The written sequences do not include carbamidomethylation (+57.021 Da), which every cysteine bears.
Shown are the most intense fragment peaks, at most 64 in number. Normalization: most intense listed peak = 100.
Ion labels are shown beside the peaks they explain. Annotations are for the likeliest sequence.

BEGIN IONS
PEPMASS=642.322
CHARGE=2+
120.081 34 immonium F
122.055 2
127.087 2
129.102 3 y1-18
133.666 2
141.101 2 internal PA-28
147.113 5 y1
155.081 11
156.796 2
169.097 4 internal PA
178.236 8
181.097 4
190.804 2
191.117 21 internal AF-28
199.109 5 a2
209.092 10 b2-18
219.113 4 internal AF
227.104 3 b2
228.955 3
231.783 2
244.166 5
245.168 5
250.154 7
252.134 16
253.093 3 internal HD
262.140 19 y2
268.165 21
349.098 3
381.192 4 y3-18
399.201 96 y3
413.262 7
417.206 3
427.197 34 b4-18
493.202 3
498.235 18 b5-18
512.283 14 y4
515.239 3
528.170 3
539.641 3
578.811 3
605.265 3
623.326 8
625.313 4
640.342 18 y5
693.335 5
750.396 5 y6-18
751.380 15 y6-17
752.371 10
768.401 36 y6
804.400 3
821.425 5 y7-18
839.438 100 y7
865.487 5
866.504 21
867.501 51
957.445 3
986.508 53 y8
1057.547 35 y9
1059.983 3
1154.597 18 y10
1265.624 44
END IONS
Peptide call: EPAFAQQIHDK - high
Matched intensity: 67%; Bond coverage: 10 of 10; Organism: Trichoplusia ni; Precursor neutral mass: 1282.629 Da; Residues the ladder does not order: none

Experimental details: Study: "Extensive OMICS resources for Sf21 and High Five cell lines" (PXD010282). The study's record names Spodoptera frugiperda and Trichoplusia ni. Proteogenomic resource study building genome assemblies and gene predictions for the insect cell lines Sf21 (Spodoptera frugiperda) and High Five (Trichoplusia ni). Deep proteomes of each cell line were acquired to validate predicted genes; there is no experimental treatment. Recorded for this sample: strain: High Five; material: cells; extract: tryptic peptides, high pH reversed-phase prefractionated; method: MaxQuant Andromeda peak list, HCD FTMS. The protease used was trypsin. Charge deconvolution was applied to those fragments whose charge was readable.